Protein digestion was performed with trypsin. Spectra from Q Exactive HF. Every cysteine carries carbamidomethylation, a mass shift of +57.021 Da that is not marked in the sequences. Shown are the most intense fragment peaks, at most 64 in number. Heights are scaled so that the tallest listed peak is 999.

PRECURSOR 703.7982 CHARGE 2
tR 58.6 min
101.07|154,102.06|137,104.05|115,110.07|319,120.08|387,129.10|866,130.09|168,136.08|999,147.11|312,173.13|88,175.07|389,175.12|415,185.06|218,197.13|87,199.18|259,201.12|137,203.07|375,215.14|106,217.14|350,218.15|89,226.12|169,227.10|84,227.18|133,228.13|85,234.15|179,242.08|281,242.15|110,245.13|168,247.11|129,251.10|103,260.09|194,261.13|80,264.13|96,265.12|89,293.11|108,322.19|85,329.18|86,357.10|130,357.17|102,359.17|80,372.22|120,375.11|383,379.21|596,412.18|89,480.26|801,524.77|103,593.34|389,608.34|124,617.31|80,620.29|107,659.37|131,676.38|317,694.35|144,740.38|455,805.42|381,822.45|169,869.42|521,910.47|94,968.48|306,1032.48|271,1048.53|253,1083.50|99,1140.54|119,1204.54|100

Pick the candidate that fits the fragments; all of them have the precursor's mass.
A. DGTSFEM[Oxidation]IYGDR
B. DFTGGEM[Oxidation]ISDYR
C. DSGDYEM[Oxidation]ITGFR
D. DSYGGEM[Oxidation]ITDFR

Answer: C

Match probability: 0.99
Peaks accounted for:
| m/z | ion |
|---|---|
| 175.12 | y1 |
| 322.19 | y2 |
| 379.21 | y3 |
| 480.26 | y4 |
| 593.34 | y5 |
| 740.38 | y6 |
| 869.42 | y7 |
| 1032.48 | y8 |
| 1204.54 | y10 |
| 203.07 | b2 |
| 260.09 | b3 |
| 375.11 | b4 |
| 676.38 | y6-CH4SO |
| 805.42 | y7-CH4SO |
| 968.48 | y8-CH4SO |
| 1140.54 | y10-CH4SO |
| 185.06 | b2-H2O |
| 242.08 | b3-H2O |
| 357.10 | b4-H2O |
| 175.07 | a2 |
| 197.13 | int IT-H2O |
| 215.14 | int IT |
| 261.13 | int M[Oxidation]I |
| 265.12 | int YE-CO |
| 293.11 | int YE |
| 102.06 | immonium E |
| 104.05 | immonium M |
| 120.08 | immonium F |
| 136.08 | immonium Y |